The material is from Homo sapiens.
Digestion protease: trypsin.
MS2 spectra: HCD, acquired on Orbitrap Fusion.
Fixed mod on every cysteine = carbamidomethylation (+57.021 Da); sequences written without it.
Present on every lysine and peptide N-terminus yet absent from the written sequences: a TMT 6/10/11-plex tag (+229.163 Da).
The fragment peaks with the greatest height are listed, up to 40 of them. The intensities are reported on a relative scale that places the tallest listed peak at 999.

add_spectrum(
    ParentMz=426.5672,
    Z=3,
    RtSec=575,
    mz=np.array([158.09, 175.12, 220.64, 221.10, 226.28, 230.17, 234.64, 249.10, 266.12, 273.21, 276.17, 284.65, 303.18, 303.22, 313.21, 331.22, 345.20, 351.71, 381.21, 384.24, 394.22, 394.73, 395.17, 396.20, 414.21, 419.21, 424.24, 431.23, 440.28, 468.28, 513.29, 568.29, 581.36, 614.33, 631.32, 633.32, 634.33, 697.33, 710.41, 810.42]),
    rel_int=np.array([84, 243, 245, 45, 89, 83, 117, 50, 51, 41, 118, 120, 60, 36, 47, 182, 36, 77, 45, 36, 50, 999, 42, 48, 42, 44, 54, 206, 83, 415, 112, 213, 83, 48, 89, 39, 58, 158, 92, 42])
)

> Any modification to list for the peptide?
No, none to report.

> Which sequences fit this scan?
THLEHQQR
ID confidence: 99%

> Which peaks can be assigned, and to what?
175.12,y(1) +R
303.18,y(2) +Q
431.23,y(3) +Q
568.29,y(4) +H
284.65,y(4)++
697.33,y(5) +E
810.42,y(6) +L
331.22,b(1) +T
468.28,b(2) +H
234.64,b(2)++
581.36,b(3) +L
710.41,b(4) +E
158.09,y(1)-NH3
414.21,y(3)-NH3
303.22,a(1)
440.28,a(2)
266.12,internal HQ
395.17,internal EHQ
230.17,tag ion

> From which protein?
Centromere protein U (CENPU, Q71F23), residues 261 to 268.